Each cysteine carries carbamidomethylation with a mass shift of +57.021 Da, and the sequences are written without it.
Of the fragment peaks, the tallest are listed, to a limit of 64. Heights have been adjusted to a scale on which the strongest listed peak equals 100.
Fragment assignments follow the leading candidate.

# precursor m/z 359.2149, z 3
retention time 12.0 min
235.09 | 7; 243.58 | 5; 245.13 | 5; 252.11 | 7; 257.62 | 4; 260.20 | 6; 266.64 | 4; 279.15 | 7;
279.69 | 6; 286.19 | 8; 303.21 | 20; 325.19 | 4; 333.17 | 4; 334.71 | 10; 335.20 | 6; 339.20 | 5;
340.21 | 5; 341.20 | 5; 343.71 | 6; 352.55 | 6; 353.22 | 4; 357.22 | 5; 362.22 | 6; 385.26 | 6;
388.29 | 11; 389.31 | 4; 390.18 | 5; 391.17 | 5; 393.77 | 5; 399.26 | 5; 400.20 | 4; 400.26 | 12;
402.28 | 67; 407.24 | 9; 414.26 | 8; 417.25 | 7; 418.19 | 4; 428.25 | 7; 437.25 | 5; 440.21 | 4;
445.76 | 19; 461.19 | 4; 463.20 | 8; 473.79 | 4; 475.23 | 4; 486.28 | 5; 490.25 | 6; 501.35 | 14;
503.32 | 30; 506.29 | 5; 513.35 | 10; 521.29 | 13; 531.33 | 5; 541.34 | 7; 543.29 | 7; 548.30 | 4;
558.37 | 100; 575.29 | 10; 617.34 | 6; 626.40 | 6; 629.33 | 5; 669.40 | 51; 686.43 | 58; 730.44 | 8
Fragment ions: y2 +KR (303.21); y3 +V (402.28); y4 +V (501.35); y5 +G (558.37); y5++ (279.69); y6 +Q (686.43); y6++ (343.71); y7++ +F (417.25); y8++ +G (445.76); b6 (575.29); y2-NH3 (286.19); y3-NH3 (385.26); y5-NH3 (541.34); y6-NH3 (669.40); y6-NH3++ (335.20); y8-NH3++ (437.25); precursor-H2O+++ (353.22)
Best candidate: GKGFQGVVKR (firm)
PTMs: none
Chemical formula: C48H82N16O12
Monoisotopic mass: 1074.6298 Da
Error: -6.4 ppm
Matched intensity: 56%
Backbone bonds with an ion: 7 of 9
Residues the ladder does not order: G1-K2, K9-R10
Another precursor seems to contribute: NHPNIDKLK (3+), giving y2 (260.20); y3 (388.29); b4 (463.20); y4 (503.32); y6 (730.44)

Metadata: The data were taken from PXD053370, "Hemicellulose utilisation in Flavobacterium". The sample was taken from Flavobacterium sp. F52. The sample: material: whole cells; medium: minimal A medium with glucose. The digesting enzyme was trypsin. The instrument was Orbitrap Fusion.